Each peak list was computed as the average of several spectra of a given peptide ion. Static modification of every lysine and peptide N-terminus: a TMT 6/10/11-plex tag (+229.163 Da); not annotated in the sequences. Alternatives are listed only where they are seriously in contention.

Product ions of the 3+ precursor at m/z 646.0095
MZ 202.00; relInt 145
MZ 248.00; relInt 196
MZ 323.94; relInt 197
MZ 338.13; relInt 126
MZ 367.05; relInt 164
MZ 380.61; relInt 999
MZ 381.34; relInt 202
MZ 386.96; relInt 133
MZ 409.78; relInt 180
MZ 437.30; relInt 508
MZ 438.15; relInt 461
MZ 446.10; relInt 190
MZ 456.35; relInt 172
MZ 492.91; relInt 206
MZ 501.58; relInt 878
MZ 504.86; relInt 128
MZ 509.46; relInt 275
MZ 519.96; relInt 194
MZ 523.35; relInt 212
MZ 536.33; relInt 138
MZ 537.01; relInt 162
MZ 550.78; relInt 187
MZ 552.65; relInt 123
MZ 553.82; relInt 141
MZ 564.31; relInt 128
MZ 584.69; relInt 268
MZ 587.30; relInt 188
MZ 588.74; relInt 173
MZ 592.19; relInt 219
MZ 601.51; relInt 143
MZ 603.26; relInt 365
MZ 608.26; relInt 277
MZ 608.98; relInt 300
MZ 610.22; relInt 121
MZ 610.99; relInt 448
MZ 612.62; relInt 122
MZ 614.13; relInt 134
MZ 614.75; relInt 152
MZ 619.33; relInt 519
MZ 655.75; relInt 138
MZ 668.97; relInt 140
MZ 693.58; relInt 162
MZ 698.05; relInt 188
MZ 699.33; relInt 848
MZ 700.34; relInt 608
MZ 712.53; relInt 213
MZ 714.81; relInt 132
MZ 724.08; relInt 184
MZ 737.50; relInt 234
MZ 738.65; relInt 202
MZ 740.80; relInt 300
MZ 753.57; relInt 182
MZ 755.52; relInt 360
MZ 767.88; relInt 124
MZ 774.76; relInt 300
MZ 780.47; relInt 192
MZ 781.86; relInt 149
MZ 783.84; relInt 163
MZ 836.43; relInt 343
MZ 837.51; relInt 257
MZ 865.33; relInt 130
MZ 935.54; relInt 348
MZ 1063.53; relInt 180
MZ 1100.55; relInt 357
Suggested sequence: AHAHNLQVHPYTYR [firm]
Share of listed intensity explained: 37% | Cleavages seen: 8 of 13 | Order taken from the database: A1-A3, P10-T12, Y13-R14
Identified fragments: y2 = 338.13 | y5 = 699.33 | y6 = 836.43 | y7 = 935.54 | y8 = 1063.53 | y9++ = 588.74 | y11++ = 714.81 | b3 = 509.46 | b4++ = 323.94 | b5++ = 380.61 | b6++ = 437.30 | b7++ = 501.58 | b8 = 1100.55 | b8++ = 550.78 | b9++ = 619.33

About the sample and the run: The analysed material came from Zea mays. The data were collected using CID fragmentation. Expect fragment mass errors of up to 0.5 m/z.